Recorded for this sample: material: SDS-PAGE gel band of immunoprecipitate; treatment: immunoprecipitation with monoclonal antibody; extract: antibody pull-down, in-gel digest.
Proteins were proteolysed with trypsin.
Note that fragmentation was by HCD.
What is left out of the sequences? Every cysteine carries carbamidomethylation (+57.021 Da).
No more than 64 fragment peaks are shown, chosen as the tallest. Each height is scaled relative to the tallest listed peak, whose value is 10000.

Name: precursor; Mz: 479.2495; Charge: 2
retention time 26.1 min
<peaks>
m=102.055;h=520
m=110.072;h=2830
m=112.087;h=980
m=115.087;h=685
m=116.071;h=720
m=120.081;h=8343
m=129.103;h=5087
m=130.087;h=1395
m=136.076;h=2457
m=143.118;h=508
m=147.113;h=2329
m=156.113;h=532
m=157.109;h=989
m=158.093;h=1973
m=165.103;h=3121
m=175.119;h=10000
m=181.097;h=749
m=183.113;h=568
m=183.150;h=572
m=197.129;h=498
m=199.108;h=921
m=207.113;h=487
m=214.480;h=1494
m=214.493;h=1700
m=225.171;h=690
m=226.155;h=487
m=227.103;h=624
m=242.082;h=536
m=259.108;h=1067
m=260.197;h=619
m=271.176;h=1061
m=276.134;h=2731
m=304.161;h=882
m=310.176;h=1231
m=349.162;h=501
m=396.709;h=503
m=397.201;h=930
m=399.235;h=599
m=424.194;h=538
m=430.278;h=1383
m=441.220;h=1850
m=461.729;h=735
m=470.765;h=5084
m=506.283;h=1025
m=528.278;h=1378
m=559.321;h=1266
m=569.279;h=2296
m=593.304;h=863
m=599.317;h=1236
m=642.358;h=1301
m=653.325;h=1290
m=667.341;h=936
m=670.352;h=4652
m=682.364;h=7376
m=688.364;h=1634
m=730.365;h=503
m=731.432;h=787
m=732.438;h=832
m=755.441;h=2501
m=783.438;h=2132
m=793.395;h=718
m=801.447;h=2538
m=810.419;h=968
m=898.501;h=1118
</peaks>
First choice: FQLQHER (confidence 99%)
Molecular formula: C42H64N14O12 | Explained intensity: 42% | Bond coverage: 6 of 6 | Source protein: Mitochondrial thiamine pyrophosphate carrier (SLC25A19, Q9HC21) | Position in protein: 43-49
What each peak is: 175.12 y1; 304.16 y2; 441.22 y3; 569.28 y4; 682.36 y5; 810.42 y6; 276.13 b2; 157.11 y1-H2O; 158.09 y1-NH3; 424.19 y3-NH3; 793.40 y6-NH3; 396.71 y6-H2O^2; 397.20 y6-NH3^2; 259.11 b2-NH3; 102.06 imm. E; 110.07 imm. H; 112.09 imm. R-NH3; 120.08 imm. F